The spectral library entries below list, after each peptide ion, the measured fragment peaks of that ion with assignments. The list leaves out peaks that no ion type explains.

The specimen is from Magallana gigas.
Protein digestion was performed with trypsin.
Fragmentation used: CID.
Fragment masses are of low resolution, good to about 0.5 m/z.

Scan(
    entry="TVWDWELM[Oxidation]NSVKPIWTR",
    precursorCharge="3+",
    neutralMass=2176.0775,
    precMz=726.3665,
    mass=[550.9, 660.0, 688.3, 745.5, 838.8, 896.3, 951.6, 989.0],
    I=[2, 84, 2, 10, 25, 26, 4, 100],
    label=["y9^2+", "y15^3+", "b5", "y12^2+", "y13^2+", "y14^2+", "b15^2+", "y15^2+"]
)
Probability: 99%